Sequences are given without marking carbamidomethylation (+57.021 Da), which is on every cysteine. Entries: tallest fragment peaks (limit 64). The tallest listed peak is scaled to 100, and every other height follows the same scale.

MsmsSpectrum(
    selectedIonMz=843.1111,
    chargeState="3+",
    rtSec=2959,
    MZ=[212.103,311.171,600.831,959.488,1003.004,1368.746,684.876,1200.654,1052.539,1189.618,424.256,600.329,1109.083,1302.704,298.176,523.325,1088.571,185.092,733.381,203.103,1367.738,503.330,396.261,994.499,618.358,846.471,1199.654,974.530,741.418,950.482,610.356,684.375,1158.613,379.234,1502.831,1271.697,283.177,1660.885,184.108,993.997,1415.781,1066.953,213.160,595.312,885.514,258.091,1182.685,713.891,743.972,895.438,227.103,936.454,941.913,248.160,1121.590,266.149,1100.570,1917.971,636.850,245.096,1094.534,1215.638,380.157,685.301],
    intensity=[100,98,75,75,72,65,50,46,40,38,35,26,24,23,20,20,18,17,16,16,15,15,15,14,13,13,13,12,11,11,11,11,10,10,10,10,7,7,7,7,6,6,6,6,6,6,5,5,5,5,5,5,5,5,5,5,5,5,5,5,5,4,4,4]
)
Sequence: PNVIVSPCGTSLLTNQIDDSLRK
Est. probability: 99%
Other possibilities: nothing close
PTMs: only the fixed ones; Chemical formula: C107H183N31O37S; Calculated mass: 2526.3112 Da; Precursor mass error: +0.1 ppm; Share of listed intensity explained: 63%; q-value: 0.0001; From protein: CRISPR system ring nuclease SSO1393-like domain-containing protein (sll7062, Q6ZED6); Precursor neutral mass: 2526.311 Da; Order taken from the database: P7-C8, G9-T10, S20-K23
Peak assignments: {"184.108": "a2", "185.092": "int(SP)", "212.103": "b2", "213.160": "int(VI)", "258.091": "int(PC)", "283.177": "a3", "311.171": "b3", "396.261": "a4", "424.256": "b4", "503.330": "y4", "523.325": "b5", "595.312": "y10²⁺", "610.356": "b6", "618.358": "y5", "733.381": "y6", "846.471": "y7", "950.482": "y17-H2O²⁺", "959.488": "y17²⁺", "974.530": "y8", "993.997": "y18-H2O²⁺", "994.499": "y18-NH3²⁺", "1003.004": "y18²⁺", "1052.539": "y19²⁺", "1088.571": "y9", "1094.534": "b11-H2O", "1100.570": "y20-NH3²⁺", "1109.083": "y20²⁺", "1158.613": "y21²⁺", "1189.618": "y10", "1215.638": "y22²⁺", "1302.704": "y11", "1415.781": "y12", "1502.831": "y13", "1660.885": "y15", "1917.971": "y17"}

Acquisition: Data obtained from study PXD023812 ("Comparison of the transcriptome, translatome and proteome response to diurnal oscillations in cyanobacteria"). The sample material stems from Synechocystis sp. PCC 6803 substr. GT-I. Sample details: strain: PCC 6803 substrain GT-I; material: cells; medium: BG-11; setting: turbidostat photobioreactor, artificial day-night light regime, 7% CO2. The digestion used trypsin. Precursors were fragmented using HCD; instrument: Q Exactive HF.